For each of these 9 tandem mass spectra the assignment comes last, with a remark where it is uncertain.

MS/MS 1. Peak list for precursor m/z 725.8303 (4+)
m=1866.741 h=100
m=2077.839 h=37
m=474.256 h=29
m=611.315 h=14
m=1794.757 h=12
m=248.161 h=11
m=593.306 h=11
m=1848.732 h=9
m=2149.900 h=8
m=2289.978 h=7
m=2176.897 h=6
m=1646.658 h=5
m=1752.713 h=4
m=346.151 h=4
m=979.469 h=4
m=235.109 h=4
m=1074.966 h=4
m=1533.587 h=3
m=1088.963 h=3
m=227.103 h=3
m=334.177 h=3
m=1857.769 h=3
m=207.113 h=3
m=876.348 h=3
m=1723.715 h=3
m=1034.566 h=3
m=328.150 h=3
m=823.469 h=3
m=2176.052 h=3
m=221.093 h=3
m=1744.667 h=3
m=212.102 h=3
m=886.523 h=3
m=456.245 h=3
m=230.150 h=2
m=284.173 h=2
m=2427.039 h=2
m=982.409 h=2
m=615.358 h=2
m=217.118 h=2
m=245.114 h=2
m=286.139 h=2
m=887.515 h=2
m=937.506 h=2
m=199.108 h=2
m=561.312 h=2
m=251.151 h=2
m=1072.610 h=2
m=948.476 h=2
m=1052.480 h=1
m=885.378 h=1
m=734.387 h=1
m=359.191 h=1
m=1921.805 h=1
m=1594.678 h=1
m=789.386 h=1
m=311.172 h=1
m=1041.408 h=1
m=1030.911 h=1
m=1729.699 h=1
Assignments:
248.161,y2
474.256,y4
611.315,y5
823.469,y7
937.506,y8
1034.566,y9
1052.480,y18 2+
221.093,b2
334.177,b3
1866.741,b15
2077.839,b17
2176.897,b18
2289.978,b19
2427.039,b20
230.150,y2-H2O
359.191,y3-H2O
456.245,y4-H2O
593.306,y5-H2O
1848.732,b15-H2O
199.108,internal PE-CO
212.102,internal PN
227.103,internal PE
251.151,internal IH
311.172,internal PNV
328.150,internal PET
561.312,internal PNVIH
Shortlist: {"GYLWNYGAFPQTWEDPNVIHPETK and a calcium ion in place of two protons (+37.947 Da), position not fixed by the fragments": 0.40, "something else": 0.60}

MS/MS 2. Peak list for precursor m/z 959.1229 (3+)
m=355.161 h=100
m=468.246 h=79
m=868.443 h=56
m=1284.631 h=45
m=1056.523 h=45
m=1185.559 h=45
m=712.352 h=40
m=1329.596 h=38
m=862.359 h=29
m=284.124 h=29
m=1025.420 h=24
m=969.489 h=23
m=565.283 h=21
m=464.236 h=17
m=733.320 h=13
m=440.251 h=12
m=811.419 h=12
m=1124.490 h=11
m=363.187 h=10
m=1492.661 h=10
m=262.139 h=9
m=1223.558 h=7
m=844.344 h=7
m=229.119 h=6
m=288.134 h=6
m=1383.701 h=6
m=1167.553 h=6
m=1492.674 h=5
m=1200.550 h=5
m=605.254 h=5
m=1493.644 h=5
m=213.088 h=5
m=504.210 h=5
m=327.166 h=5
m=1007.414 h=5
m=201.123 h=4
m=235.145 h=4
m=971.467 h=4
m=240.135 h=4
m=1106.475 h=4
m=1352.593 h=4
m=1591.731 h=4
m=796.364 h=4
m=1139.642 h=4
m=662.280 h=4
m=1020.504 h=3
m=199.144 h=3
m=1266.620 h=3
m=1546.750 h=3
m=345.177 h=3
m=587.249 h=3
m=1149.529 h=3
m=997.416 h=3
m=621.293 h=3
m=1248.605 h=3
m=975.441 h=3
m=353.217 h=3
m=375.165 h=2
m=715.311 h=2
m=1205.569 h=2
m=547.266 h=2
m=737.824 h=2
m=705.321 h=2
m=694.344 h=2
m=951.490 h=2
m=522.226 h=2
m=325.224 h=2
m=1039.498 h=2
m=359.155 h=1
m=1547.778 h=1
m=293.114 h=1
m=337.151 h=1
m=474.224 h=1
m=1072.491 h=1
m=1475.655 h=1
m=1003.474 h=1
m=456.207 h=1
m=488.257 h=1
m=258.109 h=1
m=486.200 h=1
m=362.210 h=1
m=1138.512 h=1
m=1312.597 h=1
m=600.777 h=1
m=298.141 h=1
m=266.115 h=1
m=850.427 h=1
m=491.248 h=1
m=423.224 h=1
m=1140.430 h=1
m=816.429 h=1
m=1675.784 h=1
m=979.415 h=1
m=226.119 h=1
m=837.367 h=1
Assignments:
262.139,y2
363.187,y3
464.236,y4
565.283,y5
712.352,y6
811.419,y7
868.443,y8
969.489,y9
1056.523,y10
1185.559,y11
1284.631,y12
1383.701,y13
1546.750,y14
213.088,b2
284.124,b3
355.161,b4
468.246,b5
1072.491,b10
1200.550,b12
1329.596,b13
1492.661,b14
1591.731,b15
345.177,y3-H2O
694.344,y6-H2O
850.427,y8-H2O
1039.498,y10-NH3
1167.553,y11-H2O
1266.620,y12-H2O
266.115,b3-H2O
337.151,b4-H2O
327.166,a4
440.251,a5
199.144,internal VV
201.123,internal VE-CO
229.119,internal VE
240.135,internal PAA
258.109,internal GAE
288.134,internal PW[Trp->Kynurenin]
293.114,internal EY
353.217,internal PAAI
359.155,internal ETGA
362.210,internal YVV
375.165,internal PW[Trp->Kynurenin]S
491.248,internal EYVV
504.210,internal PW[Trp->Kynurenin]SE
605.254,internal PW[Trp->Kynurenin]SET
662.280,internal PW[Trp->Kynurenin]SETG
Shortlist: {"DPAAIPW[Trp->Kynurenin]SETGAEYVVESTGVFTTTDK": 0.80, "something else": 0.20}

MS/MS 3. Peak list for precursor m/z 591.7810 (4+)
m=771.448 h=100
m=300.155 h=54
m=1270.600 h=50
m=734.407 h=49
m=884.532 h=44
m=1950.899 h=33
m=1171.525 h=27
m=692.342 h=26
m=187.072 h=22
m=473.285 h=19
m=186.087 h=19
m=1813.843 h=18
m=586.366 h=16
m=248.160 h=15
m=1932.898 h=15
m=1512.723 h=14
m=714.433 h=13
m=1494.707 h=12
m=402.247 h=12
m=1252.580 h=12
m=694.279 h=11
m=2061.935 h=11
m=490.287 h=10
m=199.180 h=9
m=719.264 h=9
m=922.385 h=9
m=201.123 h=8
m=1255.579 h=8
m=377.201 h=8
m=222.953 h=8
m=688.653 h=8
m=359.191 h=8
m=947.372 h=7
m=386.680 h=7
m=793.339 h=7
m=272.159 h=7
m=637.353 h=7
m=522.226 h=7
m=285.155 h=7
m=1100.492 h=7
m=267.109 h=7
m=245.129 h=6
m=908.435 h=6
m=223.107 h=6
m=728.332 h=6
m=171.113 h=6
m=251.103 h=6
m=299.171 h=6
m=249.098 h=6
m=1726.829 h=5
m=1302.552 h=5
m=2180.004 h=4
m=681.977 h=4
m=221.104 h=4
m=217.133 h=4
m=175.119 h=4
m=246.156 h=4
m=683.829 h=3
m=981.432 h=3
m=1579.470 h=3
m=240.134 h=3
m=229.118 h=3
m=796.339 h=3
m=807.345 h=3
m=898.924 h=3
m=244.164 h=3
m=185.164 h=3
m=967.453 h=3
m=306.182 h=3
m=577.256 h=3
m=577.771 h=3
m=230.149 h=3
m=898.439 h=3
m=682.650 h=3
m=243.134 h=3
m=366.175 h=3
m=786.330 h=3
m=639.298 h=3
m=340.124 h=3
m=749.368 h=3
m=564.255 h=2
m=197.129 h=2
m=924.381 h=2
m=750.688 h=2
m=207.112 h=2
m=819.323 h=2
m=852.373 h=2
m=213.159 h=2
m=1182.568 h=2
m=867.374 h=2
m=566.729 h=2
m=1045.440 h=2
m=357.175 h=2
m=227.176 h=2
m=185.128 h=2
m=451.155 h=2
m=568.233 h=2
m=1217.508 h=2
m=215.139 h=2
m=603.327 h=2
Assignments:
248.160,y2
377.201,y3
490.287,y4
637.353,y5
734.407,y6
1100.492,y9
1171.525,y10
1270.600,y11
692.342,y12 2+
1512.723,y13
1726.829,y15
1813.843,y16
1950.899,y17
750.688,y20 3+
186.087,b2
285.155,b3
852.373,b8
981.432,b9
230.149,y2-H2O
359.191,y3-H2O
577.256,y10-H2O 2+
1252.580,y11-H2O
683.829,y12-NH3 2+
1494.707,y13-H2O
898.924,y16-NH3 2+
1932.898,y17-H2O
967.453,y17-NH3 2+
2061.935,y18-H2O
807.345,b15-NH3 2+
171.113,internal AV
185.164,internal IV-CO
201.123,internal VE-CO
213.159,internal IV
215.139,internal EI-CO
217.133,internal PF-CO
229.118,internal VE
243.134,internal EI
245.129,internal PF
249.098,internal EH-H2O
267.109,internal EH
300.155,internal AVE
340.124,internal HSD
366.175,internal VEH
Shortlist: {"NAVEHSDVEIVAVNDPFIETK with a calcium ion in place of two protons (+37.947 Da); the site is not settled": 0.90}

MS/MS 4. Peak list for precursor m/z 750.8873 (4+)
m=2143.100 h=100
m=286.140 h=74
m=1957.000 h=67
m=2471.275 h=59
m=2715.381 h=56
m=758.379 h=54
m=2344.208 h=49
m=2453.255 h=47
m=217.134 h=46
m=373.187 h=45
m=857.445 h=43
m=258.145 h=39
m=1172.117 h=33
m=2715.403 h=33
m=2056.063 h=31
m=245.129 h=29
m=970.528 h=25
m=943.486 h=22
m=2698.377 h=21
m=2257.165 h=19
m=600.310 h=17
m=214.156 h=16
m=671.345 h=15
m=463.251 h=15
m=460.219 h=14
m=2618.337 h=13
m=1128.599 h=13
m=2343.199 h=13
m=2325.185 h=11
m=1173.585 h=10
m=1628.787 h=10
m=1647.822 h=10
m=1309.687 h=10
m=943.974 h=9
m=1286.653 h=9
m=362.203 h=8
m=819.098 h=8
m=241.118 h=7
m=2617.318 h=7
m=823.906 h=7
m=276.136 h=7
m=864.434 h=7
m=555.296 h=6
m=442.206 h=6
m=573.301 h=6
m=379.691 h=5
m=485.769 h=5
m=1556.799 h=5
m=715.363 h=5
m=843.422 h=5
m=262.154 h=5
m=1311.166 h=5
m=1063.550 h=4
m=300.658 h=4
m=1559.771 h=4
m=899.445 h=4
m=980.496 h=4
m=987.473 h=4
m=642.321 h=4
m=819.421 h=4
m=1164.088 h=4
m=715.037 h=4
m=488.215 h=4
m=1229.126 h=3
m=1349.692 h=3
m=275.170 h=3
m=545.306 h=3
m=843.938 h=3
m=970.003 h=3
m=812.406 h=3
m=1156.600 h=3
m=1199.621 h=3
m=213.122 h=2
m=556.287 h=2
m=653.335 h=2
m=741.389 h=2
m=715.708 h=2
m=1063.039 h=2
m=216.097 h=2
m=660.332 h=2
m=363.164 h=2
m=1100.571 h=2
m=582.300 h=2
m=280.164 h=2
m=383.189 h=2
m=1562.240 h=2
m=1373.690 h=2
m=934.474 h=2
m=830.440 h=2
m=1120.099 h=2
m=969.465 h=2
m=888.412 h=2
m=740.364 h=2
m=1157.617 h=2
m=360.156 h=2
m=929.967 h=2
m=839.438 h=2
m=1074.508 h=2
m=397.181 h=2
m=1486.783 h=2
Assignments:
275.170,y3
362.203,y4
463.251,y5
600.310,y6
300.658,y6 2+
671.345,y7
758.379,y8
379.691,y8 2+
857.445,y9
970.528,y10
485.769,y10 2+
1556.799,y15
843.422,y16 2+
943.486,y18 2+
1957.000,y19
2056.063,y20
2143.100,y21
715.037,y21 3+
1128.599,y22 2+
2343.199,y23
1172.117,y23 2+
2471.275,y24
2618.337,y25
1309.687,y25 2+
2715.403,y26
286.140,b2
383.189,b3
582.300,y6-H2O
653.335,y7-H2O
740.364,y8-H2O
839.438,y9-H2O
934.474,y18-H2O 2+
970.003,y19-H2O 2+
1063.039,y21-H2O 2+
2325.185,y23-H2O
2453.255,y24-H2O
2698.377,y26-NH3
1349.692,y26-NH3 2+
1063.550,b19-H2O 2+
1156.600,b21-H2O 2+
1311.166,b24-H2O 2+
258.145,a2
216.097,internal QS
217.134,internal PF-CO
245.129,internal PF
276.136,internal FQ
360.156,internal DPF
363.164,internal FQS
373.187,internal PFQ
397.181,internal SAHT
460.219,internal PFQS
488.215,internal DPFQ
573.301,internal PFQSL
660.332,internal PFQSLS
Shortlist: {"[Carbamidomethyl]-LDPFQSLSVASIERDESVLVSAHTSAGK": 0.65, "LD[Carbamidomethyl]PFQSLSVASIERDESVLVSAHTSAGK": 0.05, "something else": 0.30}
The fragments leave the site open.

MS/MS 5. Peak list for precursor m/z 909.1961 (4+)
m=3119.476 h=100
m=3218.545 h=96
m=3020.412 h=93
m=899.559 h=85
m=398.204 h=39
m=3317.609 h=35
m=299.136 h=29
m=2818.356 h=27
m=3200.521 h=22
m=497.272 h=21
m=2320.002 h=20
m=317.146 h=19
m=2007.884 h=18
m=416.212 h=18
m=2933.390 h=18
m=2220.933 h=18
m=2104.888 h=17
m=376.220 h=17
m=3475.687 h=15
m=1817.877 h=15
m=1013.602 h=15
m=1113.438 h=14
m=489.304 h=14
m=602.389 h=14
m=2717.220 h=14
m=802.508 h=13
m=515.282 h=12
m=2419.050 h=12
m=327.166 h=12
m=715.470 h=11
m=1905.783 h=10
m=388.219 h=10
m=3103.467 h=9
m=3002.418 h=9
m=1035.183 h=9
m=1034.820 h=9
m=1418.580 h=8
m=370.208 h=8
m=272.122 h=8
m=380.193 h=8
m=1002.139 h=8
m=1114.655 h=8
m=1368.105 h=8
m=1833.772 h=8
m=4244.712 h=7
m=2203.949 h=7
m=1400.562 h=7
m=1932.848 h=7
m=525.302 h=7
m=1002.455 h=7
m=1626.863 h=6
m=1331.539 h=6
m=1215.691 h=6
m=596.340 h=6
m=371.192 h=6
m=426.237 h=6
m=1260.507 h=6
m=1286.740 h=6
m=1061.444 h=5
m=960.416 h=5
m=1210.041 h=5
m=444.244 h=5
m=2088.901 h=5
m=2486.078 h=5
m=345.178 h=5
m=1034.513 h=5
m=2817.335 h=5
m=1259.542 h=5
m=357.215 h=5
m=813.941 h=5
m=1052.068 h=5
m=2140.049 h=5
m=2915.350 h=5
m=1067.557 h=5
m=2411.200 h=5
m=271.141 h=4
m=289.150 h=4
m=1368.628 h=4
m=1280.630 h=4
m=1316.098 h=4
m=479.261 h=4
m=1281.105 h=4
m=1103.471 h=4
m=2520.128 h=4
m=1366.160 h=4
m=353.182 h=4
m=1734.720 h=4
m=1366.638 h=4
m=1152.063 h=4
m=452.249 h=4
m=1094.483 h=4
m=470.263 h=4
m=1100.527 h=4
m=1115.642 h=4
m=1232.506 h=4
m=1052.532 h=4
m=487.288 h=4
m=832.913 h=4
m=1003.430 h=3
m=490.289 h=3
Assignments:
376.220,y4
489.304,y5
602.389,y6
715.470,y7
802.508,y8
899.559,y9
1013.602,y10
1114.655,y11
1215.691,y12
1286.740,y13
1626.863,y16
813.941,y16 2+
1052.068,y20 2+
1366.160,y26 2+
2818.356,y27
2933.390,y28
3020.412,y29
3119.476,y30
3218.545,y31
3317.609,y32
3475.687,y34
317.146,b4
416.212,b5
515.282,b6
1113.438,b12
1260.507,b13
1331.539,b14
1418.580,b15
2007.884,b20
2419.050,b24
1210.041,b24 2+
2520.128,b25
1368.105,b27 2+
2915.350,y28-H2O
3002.418,y29-H2O
3200.521,y31-H2O
299.136,b4-H2O
398.204,b5-H2O
497.272,b6-H2O
596.340,b7-H2O
1400.562,b15-H2O
2717.220,b27-H2O
289.150,a4
388.219,a5
487.288,a6
1232.506,a13
345.178,internal SGTV
357.215,internal GTVV
Shortlist: {"ASGTVVVSDSGDFASIGQYKPQDATTNPSLILAASK plus a calcium ion in place of two protons (+37.947 Da), site not determined": 0.90}

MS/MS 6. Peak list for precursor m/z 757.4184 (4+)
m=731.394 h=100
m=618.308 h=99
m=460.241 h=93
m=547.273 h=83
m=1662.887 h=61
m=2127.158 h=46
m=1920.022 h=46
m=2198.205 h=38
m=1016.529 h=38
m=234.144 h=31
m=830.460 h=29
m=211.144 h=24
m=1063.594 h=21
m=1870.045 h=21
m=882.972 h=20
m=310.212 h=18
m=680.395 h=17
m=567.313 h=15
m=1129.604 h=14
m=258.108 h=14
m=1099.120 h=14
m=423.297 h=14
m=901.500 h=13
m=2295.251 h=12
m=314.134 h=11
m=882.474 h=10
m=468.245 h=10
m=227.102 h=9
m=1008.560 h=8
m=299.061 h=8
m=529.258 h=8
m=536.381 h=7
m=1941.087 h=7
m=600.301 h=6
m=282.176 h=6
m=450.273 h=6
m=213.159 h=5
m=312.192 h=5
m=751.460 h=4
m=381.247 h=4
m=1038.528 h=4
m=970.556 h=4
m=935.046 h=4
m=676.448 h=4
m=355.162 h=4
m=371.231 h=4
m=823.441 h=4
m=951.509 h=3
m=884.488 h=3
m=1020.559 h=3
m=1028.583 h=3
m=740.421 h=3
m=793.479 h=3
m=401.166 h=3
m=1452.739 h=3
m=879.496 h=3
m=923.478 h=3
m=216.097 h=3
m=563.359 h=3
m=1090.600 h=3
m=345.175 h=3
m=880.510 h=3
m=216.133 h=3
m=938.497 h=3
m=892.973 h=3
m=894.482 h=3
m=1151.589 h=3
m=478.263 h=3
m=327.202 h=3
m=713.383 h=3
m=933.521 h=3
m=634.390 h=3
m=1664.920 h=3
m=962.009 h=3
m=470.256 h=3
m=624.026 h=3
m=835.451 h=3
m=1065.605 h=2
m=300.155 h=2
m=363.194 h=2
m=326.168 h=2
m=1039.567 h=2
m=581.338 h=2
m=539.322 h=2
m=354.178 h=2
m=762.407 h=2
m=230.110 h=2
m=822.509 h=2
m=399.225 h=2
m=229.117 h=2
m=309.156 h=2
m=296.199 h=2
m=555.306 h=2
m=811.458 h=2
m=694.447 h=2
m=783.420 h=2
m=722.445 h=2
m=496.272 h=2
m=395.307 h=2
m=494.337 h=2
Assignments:
234.144,y2
460.241,y4
547.273,y5
618.308,y6
731.394,y7
830.460,y8
901.500,y9
1151.589,y11
1452.739,y14
783.420,y15 2+
1662.887,y16
882.474,y17 2+
1920.022,y19
258.108,b3
355.162,b4
468.245,b5
567.313,b6
680.395,b7
793.479,b8
880.510,b9
1008.560,b11
216.133,y2-H2O
345.175,y3-H2O
529.258,y5-H2O
600.301,y6-H2O
713.383,y7-H2O
823.441,y16-NH3 2+
951.509,y19-H2O 2+
230.110,a3
539.322,a6
211.144,internal PL
213.159,internal LV
216.097,internal SAG
227.102,internal PE
310.212,internal PLV
312.192,internal TPL
314.134,internal SPE
371.231,internal VLAS
381.247,internal APLV
399.225,internal PLTS
401.166,internal SPES
423.297,internal PLVL
536.381,internal PLVLL
882.972,y17 2+ isotope
Shortlist: {"ADAPLVLLSAGVGVTPLTSILDAVLASPESK, carrying a sodium ion in place of a proton (+21.982 Da) at an undetermined site": 0.90}

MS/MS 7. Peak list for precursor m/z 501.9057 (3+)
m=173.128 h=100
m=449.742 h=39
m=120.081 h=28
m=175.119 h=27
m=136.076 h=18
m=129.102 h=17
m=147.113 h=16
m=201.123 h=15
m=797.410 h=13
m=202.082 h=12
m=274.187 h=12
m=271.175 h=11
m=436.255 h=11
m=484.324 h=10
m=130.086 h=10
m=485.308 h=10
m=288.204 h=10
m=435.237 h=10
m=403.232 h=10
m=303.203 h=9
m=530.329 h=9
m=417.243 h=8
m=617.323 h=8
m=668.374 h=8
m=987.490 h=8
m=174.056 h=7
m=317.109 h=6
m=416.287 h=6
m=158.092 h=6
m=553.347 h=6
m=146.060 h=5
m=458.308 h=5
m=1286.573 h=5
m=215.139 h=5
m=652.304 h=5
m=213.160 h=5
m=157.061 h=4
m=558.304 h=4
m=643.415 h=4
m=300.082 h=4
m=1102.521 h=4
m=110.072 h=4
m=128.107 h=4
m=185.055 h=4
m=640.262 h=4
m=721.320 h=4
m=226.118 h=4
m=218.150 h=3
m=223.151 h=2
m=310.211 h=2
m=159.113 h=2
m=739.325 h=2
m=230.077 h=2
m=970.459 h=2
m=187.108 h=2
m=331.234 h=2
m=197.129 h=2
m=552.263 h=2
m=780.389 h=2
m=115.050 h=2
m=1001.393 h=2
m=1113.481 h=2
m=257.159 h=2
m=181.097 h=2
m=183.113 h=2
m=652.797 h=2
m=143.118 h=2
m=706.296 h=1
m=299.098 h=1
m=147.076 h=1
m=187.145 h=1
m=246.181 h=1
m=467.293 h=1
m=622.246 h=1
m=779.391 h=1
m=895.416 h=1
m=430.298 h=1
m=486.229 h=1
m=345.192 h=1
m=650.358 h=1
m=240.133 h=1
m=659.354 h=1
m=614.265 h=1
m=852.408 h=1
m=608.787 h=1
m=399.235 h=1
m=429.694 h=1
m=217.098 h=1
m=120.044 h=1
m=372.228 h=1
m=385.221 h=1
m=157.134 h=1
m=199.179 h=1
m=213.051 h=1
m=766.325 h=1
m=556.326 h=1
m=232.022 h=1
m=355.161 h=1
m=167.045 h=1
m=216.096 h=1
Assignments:
147.113,y1
246.181,y2
303.203,y3
416.287,y4
553.347,y5
668.374,y6
797.410,y7
987.490,y8
1102.521,y9
608.787,y10 2+
652.304,y11 2+
201.123,b2
129.102,y1-H2O
130.086,y1-NH3
650.358,y6-H2O
780.389,y7-NH3
970.459,y8-NH3
1286.573,y11-NH3
183.113,b2-H2O
173.128,a2
299.098,internal SND-H2O
317.109,internal SND
110.072,Imm-H
Shortlist: {"SLSNDW[Trp->Kynurenin]EDHLGVK": 0.90}

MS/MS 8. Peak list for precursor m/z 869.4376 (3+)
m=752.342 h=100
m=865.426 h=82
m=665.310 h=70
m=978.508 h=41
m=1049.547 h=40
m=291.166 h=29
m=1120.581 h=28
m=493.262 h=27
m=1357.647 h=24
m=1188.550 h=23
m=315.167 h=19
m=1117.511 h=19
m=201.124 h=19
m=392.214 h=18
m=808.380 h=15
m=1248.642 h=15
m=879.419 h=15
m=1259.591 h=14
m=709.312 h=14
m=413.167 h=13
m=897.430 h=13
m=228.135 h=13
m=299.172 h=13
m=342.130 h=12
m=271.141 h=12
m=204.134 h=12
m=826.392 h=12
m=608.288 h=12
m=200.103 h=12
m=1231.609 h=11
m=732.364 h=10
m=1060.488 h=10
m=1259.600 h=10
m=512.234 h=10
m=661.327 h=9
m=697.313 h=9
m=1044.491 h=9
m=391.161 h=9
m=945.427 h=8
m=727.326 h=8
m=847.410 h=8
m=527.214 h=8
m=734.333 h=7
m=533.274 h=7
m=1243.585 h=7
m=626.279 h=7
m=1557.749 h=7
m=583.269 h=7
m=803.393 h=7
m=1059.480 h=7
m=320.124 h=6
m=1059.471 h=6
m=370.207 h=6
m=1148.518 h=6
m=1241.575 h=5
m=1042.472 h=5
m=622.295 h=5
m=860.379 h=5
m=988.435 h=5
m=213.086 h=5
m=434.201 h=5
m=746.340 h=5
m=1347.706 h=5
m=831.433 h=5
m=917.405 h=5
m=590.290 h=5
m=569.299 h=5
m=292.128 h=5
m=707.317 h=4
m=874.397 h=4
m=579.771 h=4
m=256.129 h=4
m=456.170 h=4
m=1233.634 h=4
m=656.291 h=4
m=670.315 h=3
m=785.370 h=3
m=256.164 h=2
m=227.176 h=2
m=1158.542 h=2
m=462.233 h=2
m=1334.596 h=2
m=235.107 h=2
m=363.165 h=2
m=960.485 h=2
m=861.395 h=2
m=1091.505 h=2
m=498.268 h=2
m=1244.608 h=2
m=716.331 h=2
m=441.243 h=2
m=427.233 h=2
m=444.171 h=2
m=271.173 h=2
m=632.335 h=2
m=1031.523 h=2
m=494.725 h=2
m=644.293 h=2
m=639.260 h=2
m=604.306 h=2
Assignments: no assignments
Shortlist: unknown

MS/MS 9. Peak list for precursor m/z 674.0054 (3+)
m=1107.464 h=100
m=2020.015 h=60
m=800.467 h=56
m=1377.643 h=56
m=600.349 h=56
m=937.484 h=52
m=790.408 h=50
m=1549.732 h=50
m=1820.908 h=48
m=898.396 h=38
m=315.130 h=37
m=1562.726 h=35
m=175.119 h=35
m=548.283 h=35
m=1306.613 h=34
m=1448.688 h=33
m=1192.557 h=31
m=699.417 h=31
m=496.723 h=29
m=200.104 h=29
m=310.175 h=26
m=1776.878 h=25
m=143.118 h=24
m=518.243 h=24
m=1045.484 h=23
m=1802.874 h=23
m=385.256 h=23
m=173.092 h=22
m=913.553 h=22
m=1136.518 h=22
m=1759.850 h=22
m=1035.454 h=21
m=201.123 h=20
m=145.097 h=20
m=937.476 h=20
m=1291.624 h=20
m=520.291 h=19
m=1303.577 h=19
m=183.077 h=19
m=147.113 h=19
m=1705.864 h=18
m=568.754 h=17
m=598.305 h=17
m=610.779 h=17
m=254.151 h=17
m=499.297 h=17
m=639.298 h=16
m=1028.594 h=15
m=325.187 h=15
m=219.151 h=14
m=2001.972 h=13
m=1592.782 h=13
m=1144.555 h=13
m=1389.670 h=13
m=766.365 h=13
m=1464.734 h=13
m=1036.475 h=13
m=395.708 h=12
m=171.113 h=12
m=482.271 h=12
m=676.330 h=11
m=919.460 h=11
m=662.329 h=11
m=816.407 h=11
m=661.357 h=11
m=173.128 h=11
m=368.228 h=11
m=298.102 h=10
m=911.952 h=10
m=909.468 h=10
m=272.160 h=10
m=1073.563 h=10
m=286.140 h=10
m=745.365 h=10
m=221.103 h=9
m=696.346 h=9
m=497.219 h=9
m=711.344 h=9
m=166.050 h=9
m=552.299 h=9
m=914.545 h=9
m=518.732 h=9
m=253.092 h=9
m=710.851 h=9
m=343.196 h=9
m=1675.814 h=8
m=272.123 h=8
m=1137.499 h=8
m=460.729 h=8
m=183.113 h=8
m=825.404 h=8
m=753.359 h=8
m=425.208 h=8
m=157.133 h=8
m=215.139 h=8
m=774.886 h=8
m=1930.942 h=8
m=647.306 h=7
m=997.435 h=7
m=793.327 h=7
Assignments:
175.119,y1
385.256,y3
499.297,y4
600.349,y5
699.417,y6
800.467,y7
913.553,y8
676.330,y12 2+
1464.734,y13
1592.782,y14
1705.864,y15
1820.908,y16
200.104,b2
315.130,b3
1107.464,b10
368.228,y3-NH3
482.271,y4-NH3
1802.874,y16-H2O
1930.942,y17-H2O
183.077,b2-NH3
298.102,b3-NH3
937.476,b9-NH3
1303.577,b12-H2O
2020.015,p
286.140,internal VAD
325.187,internal NPI
Shortlist: {"AQDIQLVADDLTVTNPIR + a calcium ion in place of two protons (+37.947 Da) (site open)": 0.90}

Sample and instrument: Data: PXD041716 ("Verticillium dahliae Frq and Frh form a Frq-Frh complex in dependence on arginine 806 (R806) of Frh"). Sample origin: Verticillium dahliae JR2. Protease: trypsin. Analysis was carried out on Q Exactive HF. These are deconvoluted peaks, so an ion of higher charge, the precursor included, can appear at its 1+ m/z.